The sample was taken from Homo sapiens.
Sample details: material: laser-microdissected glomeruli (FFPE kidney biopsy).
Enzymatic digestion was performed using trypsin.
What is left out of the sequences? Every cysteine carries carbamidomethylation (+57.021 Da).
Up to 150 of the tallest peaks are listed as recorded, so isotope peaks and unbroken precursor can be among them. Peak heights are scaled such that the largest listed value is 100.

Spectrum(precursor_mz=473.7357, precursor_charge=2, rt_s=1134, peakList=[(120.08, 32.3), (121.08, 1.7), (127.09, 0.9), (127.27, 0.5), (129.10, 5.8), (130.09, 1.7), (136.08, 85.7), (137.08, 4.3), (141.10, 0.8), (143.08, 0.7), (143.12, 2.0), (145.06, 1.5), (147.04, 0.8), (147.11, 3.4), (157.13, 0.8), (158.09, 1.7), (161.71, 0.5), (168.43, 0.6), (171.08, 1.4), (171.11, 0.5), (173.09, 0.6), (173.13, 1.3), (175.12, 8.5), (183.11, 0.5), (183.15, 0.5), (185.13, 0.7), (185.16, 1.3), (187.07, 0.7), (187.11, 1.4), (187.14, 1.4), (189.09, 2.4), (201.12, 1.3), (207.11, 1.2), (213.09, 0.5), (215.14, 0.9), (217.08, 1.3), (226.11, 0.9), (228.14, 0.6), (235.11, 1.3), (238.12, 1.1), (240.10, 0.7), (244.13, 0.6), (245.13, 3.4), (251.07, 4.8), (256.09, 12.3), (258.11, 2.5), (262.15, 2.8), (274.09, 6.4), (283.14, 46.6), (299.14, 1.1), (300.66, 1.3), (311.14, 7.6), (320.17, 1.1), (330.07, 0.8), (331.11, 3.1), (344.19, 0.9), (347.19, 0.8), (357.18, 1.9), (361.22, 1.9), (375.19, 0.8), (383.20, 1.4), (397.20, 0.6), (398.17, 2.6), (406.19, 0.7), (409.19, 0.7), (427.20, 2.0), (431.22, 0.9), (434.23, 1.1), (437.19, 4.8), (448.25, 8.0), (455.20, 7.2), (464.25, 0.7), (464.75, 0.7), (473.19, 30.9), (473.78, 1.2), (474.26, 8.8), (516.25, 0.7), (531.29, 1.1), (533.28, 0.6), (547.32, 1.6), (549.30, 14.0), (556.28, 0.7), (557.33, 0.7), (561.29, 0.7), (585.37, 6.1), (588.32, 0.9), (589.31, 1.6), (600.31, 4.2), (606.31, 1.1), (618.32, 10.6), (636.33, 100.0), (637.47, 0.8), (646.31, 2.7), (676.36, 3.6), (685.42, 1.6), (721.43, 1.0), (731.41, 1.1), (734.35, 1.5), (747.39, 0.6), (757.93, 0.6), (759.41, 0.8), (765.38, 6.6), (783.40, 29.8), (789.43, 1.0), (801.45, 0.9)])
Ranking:
1) FYSISSSR, probability 0.80
Observed mass: 945.457 Da
Matched peaks:
120.08 → F immonium
121.08 → F immonium iso1
136.08 → Y immonium
137.08 → Y immonium iso1
158.09 → y1-NH3
173.13 → int. SI-CO
175.12 → y1
183.11 → int. SI-H2O
201.12 → int. SI
245.13 → y2-NH3
262.15 → y2
283.14 → a2
311.14 → b2
375.19 → int. SISS
398.17 → b3
531.29 → y5-H2O
549.30 → y5
618.32 → y6-H2O
636.33 → y6